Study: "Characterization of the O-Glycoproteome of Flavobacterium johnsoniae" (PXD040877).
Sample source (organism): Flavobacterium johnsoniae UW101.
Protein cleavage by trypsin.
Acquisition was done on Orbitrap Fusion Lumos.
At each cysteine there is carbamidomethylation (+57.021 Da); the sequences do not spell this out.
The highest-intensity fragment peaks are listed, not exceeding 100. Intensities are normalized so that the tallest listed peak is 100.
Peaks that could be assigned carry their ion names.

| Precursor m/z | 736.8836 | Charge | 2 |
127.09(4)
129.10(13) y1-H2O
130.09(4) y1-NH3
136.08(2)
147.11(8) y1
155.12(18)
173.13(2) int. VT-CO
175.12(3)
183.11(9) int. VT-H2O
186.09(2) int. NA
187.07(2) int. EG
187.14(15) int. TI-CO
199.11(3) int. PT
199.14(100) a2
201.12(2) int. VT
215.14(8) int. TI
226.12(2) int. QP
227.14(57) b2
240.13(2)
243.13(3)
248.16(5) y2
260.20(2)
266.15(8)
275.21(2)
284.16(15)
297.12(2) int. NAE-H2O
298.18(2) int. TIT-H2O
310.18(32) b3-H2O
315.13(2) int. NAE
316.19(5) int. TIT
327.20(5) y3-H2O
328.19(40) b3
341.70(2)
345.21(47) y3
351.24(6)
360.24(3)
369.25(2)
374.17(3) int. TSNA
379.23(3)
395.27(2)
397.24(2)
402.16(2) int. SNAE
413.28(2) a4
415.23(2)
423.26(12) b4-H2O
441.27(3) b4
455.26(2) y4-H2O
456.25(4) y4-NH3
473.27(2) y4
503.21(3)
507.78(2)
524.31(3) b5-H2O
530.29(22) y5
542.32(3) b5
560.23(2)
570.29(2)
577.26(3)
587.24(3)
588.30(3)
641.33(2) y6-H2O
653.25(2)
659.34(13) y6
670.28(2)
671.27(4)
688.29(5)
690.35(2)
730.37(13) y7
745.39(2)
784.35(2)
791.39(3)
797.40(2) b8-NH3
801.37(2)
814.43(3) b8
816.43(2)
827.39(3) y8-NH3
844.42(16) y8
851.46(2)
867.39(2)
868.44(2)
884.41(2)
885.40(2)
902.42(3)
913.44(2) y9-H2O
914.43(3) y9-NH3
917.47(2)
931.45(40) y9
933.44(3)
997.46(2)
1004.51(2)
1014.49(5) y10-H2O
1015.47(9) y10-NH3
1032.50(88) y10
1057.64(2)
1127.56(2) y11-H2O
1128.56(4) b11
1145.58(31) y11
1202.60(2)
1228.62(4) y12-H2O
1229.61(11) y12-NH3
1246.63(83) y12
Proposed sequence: (+26.02)-TVTITSNAEGQPTK
Confidence: 40%
Runners-up: none in contention
Measured neutral mass: 1471.753 Da